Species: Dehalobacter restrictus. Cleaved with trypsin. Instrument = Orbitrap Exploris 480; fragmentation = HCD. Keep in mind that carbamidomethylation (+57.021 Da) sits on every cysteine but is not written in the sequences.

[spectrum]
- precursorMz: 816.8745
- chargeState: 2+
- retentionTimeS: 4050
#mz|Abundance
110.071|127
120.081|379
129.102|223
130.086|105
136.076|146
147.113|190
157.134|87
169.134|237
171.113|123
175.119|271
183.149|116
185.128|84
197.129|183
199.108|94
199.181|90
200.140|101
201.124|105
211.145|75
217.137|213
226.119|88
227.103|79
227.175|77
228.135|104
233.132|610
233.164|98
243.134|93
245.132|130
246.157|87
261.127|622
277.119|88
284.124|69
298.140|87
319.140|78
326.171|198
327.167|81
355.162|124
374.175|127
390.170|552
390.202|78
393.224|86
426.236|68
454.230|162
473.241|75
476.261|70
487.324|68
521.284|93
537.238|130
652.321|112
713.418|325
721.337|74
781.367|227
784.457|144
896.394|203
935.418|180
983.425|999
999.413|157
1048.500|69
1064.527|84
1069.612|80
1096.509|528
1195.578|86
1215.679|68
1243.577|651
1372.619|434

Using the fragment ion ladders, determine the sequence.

The precursor is at m/z 816.8745, its charge is 2+, and its neutral mass is 1631.734 Da.

The y ladder begins at 19.018 (water plus a proton) and is read from the C-terminus:
y1 175.119: +156.101 = R
y2 246.157: +71.038 = A
y3 393.224: +147.067 = F
y4 521.284: +128.060 = Q
y5 652.321: +131.037 = M
y6 781.367: +129.046 = E
y7 896.394: +115.027 = D
y8 983.425: +87.031 = S
y9 1096.509: +113.084 = L/I
y10 1243.577: +147.068 = F
y11 1372.619: +129.042 = E
Going from the last y ion to the whole peptide (MH+): 260.12 = a mass that would fit L/I + M(+15.99), or P + Y

b ladder as read from the N-terminus, with a proton (1.007) as the base:
b2 261.127: +260.120 = a mass that would fit L/I + M(+15.99), or P + Y
b3 390.170: +129.043 = E
b4 537.238: +147.068 = F

Partial sequence: <260.120>EFLSDEMQFAR. I and L are not distinguished.

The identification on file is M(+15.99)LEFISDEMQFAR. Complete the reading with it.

260.120 Da is M(+15.99)L, whose residues add up to 260.119.
The whole peptide comes to 1631.732 Da, against 1631.734 measured.

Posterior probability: 99%
Explained peaks: imm F at 120.08 | y1 at 175.12 | b2-CH4SO at 197.13 | int(IS) at 201.12 | a2 at 233.13 | int(LE) at 243.13 | y2 at 246.16 | b2 at 261.13 | int(EF) at 277.12 | b3-CH4SO at 326.17 | b3 at 390.17 | int(LEF) at 390.20 | y3 at 393.22 | b4-CH4SO at 473.24 | y4 at 521.28 | b4 at 537.24 | y5 at 652.32 | y6 at 781.37 | y7 at 896.39 | y8 at 983.43 | y9 at 1096.51 | y10 at 1243.58 | y11 at 1372.62